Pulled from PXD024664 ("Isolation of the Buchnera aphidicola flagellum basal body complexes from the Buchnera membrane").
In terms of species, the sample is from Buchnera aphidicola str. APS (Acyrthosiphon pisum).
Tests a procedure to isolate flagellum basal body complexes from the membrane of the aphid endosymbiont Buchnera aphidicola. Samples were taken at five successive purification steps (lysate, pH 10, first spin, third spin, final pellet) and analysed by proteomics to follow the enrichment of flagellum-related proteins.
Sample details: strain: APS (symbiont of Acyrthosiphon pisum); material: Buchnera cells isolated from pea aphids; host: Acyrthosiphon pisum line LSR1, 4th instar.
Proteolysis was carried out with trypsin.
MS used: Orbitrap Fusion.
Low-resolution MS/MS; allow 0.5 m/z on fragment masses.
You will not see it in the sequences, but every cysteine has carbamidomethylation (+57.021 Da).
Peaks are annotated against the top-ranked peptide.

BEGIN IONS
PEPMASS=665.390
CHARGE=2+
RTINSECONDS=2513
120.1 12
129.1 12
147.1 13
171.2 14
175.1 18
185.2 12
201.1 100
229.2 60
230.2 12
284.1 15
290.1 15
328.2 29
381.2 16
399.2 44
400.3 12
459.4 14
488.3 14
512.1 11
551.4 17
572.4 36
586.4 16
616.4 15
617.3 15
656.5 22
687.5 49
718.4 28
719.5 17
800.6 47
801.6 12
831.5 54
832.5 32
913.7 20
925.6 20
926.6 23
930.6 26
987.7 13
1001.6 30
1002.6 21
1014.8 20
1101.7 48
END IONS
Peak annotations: 175.1 (y1 +R); 459.4 (y4 +GVK); 572.4 (y5 +L); 687.5 (y6 +D); 800.6 (y7 +L); 913.7 (y8 +L); 1014.8 (y9 +T); 1101.7 (y10 +S); 551.4 (y10^2); 229.2 (b2 +DI); 399.2 (b4-18); 201.1 (a2); 656.5 (parent-18^2); 400.3 (b4-18 isotope); 801.6 (y7 isotope)
Best hit: DISTLLDLGVKR
Posterior probability: 99%
Next best: none found
Formula: C58H104N16O19 | Theoretical neutral mass: 1328.7664 Da | Cleavages seen: 8 of 11 | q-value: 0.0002 | Protein match: 1-(5-phosphoribosyl)-5-[(5-phosphoribosylamino)methylideneamino] imidazole-4-carboxamide isomerase (hisA, P57205) | Position in protein: 87-98 | Residues whose order the peaks leave open: D1-I2, G9-K11